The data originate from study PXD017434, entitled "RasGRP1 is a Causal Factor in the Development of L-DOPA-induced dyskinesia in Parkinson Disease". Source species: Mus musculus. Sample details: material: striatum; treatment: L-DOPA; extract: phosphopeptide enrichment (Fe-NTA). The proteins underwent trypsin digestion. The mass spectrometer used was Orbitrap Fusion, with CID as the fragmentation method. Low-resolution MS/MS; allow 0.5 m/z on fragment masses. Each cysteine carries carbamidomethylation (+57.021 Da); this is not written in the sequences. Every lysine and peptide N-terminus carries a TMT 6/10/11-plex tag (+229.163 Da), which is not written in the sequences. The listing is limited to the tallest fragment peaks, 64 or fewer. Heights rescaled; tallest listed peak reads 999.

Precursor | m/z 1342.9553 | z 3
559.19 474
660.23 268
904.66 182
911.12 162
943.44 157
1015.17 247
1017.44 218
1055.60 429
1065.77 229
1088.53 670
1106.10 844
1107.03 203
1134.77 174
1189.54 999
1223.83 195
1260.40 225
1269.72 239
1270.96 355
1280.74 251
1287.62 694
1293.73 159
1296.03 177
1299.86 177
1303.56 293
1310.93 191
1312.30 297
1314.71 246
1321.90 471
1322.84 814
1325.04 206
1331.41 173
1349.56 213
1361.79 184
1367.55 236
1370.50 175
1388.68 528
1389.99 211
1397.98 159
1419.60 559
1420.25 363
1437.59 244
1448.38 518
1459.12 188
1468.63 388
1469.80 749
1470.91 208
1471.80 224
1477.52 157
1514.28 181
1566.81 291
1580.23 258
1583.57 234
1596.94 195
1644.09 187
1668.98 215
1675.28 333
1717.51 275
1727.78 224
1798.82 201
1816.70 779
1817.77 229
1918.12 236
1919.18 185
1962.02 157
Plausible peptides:
1. SATPATDGSATPATDGSVTPATDGSITPATDGS[Phospho]VTPATDR: unlikely
2. SATPATDGSATPATDGSVTPATDGSITPATDGSVT[Phospho]PATDR: unlikely
3. SATPATDGSATPATDGSVTPATDGSITPAT[Phospho]DGSVTPATDR: unlikely
4. SATPATDGSATPATDGSVTPATDGSIT[Phospho]PATDGSVTPATDR: unlikely
The doubt is over which residue is modified.
Measured neutral mass: 4025.844 Da
Assignments under the best match: 1189.54: b11+, 1106.10: y22++, 1816.70: b18+, 1469.80: y30++, 1088.53: b10+, 1419.60: y29++, 559.19: y5+, 1321.90: b27-H2O++ or y28-H3PO4++, 1055.60: y21++, 1468.63: y14+, 1270.96: b26-H2O++, 1675.28: b34-H2O++, 660.23: y6+, 1367.55: y13+, 1817.77: b18+ isotope, 1017.44: b9+, 1349.56: y13-H2O+, 1798.82: b18-H2O+, 1223.83: b25++